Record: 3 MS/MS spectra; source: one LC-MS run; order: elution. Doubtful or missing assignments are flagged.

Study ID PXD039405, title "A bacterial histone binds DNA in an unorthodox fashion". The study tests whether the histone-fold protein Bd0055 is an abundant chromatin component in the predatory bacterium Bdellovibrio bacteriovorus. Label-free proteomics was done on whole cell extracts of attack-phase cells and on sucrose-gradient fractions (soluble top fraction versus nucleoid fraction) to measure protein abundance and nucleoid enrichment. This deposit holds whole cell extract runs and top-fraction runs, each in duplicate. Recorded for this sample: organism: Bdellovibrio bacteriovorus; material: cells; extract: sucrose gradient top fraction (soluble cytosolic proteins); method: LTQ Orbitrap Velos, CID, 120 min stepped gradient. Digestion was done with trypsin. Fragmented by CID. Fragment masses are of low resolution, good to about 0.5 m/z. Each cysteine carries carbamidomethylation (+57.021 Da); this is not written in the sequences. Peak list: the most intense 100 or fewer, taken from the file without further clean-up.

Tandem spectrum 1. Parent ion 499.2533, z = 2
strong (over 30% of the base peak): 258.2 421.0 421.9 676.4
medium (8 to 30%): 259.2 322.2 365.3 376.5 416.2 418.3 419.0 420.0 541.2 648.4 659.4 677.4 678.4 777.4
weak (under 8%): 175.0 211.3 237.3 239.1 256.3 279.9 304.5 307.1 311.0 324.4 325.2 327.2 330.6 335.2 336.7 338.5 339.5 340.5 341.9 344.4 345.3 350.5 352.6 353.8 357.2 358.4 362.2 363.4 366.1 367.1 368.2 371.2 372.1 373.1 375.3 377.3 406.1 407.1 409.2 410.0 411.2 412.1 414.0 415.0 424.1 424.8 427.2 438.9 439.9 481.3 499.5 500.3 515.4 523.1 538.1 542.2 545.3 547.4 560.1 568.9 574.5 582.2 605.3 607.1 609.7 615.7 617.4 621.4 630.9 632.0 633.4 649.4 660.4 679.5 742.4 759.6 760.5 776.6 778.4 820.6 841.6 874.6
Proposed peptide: RVHPGEM[Oxidation]R (0.95)
Chemical formula: C40H68N16O12S
Source protein: Aminopeptidase N (pepN, Q6MK88)
Residues: 42-49
Organism: Bdellovibrio bacteriovorus
Neutral mass: 996.492 Da
Peak labels:
* 175.0 = y1
* 239.1 = b2-NH3
* 256.3 = b2
* 322.2 = y2
* 365.3 = a3
* 375.3 = b3-H2O
* 421.0 = y7++
* 547.4 = b5
* 605.3 = y5
* 648.4 = a6
* 659.4 = b6-NH3
* 660.4 = b6-NH3 13C
* 676.4 = b6
* 677.4 = b6 13C
* 742.4 = y6

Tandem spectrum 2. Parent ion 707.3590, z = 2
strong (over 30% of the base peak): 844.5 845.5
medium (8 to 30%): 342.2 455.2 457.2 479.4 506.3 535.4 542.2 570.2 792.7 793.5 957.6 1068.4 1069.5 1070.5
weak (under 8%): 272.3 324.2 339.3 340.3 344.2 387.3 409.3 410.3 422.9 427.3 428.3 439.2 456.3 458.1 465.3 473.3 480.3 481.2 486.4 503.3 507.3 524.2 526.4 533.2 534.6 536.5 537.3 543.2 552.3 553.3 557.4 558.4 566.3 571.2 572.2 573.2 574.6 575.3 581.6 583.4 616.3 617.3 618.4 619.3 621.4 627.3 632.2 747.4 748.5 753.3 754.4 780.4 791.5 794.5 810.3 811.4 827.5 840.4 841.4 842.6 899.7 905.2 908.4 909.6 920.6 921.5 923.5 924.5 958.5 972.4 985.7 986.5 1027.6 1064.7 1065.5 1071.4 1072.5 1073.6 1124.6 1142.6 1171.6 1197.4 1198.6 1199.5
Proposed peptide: DPEDIPLQPHPR (0.99)
Chemical formula: C62H96N18O20
Source protein: TIGR03545 family protein (B9G79_04545, A0A1Z3N5Z5)
Residues: 349-360
Organism: Bdellovibrio bacteriovorus
Neutral mass: 1412.703 Da
Peak labels:
* 272.3 = y2
* 324.2 = b3-H2O
* 342.2 = b3
* 409.3 = y3
* 410.3 = y3 13C
* 457.2 = b4
* 458.1 = b4 13C
* 479.4 = y8++
* 506.3 = y4
* 507.3 = y4 13C
* 542.2 = a5
* 552.3 = b5-H2O
* 570.2 = b5
* 571.2 = b5 13C
* 616.3 = y5-H2O
* 617.3 = y5-NH3
* 618.4 = y5-NH3 13C
* 747.4 = y6
* 827.5 = y7-NH3
* 844.5 = y7
* 845.5 = y7 13C
* 908.4 = b8
* 909.6 = b8 13C
* 957.6 = y8
* 958.5 = y8 13C
* 1072.5 = y9
* 1073.6 = y9 13C
* 1142.6 = b10

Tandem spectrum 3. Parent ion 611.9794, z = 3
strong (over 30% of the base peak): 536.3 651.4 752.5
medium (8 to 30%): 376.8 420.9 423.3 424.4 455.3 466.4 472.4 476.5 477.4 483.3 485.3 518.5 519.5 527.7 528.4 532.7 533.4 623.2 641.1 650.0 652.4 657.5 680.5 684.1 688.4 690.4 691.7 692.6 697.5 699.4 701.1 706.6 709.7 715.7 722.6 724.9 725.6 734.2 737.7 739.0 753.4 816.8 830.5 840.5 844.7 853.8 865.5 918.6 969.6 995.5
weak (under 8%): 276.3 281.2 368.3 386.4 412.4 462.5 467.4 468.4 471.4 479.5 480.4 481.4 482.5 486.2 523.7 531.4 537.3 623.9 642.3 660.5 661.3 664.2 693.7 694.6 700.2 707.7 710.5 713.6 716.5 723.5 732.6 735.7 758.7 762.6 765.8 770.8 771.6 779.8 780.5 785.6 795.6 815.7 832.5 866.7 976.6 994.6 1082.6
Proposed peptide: KKEPLEDELTDIM[Oxidation]TR (0.50); alternatively KKEPLEDELTDLM[Oxidation]TR (0.50)
The I/L forms fit the peaks equally well.
Neutral mass: 1832.916 Da
Peak labels for the first candidate:
* 276.3 = y2
* 368.3 = b3-H2O
* 376.8 = y6++
* 386.4 = b3
* 420.9 = b7++
* 423.3 = y3
* 455.3 = a4
* 476.5 = b8-H2O++
* 483.3 = b4
* 485.3 = b8++
* 536.3 = y4
* 537.3 = y4 13C
* 650.0 = b11++
* 651.4 = y5
* 652.4 = y5 13C
* 697.5 = a6 or b12-H2O++
* 706.6 = b12++
* 724.9 = y12++
* 725.6 = b6
* 752.5 = y6
* 753.4 = y6 13C
* 830.5 = b14++
* 840.5 = b7
* 853.8 = y14++
* 865.5 = y7
* 969.6 = b8
* 994.6 = y8
* 1082.6 = b9